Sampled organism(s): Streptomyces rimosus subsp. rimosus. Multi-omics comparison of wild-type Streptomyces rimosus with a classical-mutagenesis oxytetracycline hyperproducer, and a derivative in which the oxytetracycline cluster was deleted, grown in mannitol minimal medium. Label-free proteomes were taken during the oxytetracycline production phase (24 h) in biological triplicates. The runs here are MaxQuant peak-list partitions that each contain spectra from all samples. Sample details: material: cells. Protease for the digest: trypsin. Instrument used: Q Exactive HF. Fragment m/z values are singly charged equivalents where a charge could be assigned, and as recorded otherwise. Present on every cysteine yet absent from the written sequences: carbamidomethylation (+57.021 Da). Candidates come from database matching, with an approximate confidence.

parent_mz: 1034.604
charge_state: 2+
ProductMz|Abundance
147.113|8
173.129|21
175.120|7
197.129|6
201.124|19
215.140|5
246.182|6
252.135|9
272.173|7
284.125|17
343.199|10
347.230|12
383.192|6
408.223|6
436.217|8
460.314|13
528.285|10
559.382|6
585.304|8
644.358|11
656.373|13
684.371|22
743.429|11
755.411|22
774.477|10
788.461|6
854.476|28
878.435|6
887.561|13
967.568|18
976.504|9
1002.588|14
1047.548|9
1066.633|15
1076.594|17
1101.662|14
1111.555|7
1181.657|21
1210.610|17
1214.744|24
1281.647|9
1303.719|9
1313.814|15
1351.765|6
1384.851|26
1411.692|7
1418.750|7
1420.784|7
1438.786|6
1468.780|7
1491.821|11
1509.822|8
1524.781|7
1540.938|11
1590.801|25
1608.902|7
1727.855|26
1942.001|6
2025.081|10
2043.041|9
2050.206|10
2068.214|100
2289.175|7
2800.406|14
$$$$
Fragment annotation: y(1) +K at 147.113 | y(2) +V at 246.182 | y(3) +T at 347.230 | y(4) +L at 460.314 | y(5) +V at 559.382 | y(8) +GSA at 774.477 | y(9) +L at 887.561 | y(10) +D at 1002.588 | y(11) +V at 1101.662 | y(12) +L at 1214.744 | y(13) +V at 1313.814 | y(14) +A at 1384.851 | y(16) +GV at 1540.938 | b(3) +KVD at 343.199 | b(6) +GGA at 528.285 | b(7) +G at 585.304 | b(8) +V at 684.371 | b(9) +A at 755.411 | b(10) +V at 854.476 | b(11) +L at 967.568 | b(12) +V at 1066.633 | b(13) +D at 1181.657 | b(15) +LG at 1351.765 | b(16) +S at 1438.786 | b(17) +A at 1509.822 | b(18) +V at 1608.902 | b(4)-NH3 at 383.192 | b(16)-H2O at 1420.784 | b(17)-H2O at 1491.821 | a(8) at 656.373 | parent at 2068.214 | int(TV-CO) at 173.129 | int(LT-H2O) at 197.129 | int(TV) at 201.124 | int(LT) at 215.140
First choice: KVDGGAGVAVLVDLGSAVLTVK [99%]
Modified residues: none | Elemental formula: C92H162N24O29 | Calculated monoisotopic mass: 2067.1940 Da | Cleavages seen: 17 of 21 | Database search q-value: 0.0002 | Species: Streptomyces rimosus | Observed mass: 2067.193 Da